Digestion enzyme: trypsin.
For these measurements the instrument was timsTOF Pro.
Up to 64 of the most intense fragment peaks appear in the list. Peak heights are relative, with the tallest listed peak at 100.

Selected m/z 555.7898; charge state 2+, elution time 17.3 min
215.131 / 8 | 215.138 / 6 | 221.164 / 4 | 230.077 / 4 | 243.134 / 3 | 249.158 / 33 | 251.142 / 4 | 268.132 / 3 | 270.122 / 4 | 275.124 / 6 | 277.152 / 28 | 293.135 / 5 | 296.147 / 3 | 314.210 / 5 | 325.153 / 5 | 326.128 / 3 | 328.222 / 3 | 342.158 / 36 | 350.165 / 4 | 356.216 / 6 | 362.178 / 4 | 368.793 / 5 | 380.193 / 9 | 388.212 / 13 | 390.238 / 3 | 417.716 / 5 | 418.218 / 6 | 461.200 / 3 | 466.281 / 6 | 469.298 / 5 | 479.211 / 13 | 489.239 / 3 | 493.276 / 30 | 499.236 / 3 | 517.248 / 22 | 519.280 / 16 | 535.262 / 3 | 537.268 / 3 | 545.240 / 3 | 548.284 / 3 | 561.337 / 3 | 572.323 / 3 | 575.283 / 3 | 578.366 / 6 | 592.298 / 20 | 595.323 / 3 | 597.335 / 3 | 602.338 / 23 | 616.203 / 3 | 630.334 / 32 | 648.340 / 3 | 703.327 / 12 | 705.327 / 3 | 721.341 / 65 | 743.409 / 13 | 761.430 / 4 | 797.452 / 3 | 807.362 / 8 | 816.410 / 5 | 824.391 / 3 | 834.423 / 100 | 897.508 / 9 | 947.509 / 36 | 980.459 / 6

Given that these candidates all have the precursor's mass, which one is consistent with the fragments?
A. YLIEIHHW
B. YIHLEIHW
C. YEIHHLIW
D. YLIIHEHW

Candidate A: YLIEIHHW. The b and y ions that match come to 10 for A, 5 for B, 1 for C and 7 for D.

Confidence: 0.99
Matched peaks: 342.16 y2+, 479.21 y3+, 592.30 y4+, 721.34 y5+, 834.42 y6+, 417.72 y6++, 947.51 y7+, 277.15 b2+, 390.24 b3+, 519.28 b4+, 703.33 y5-H2O+, 816.41 y6-H2O+, 249.16 a2+, 215.14 int. IE-CO, 243.13 int. IE, 275.12 int. HH, 356.22 int. LIE, 380.19 int. EIH, 469.30 int. LIEI, 493.28 int. IEIH, 517.25 int. EIHH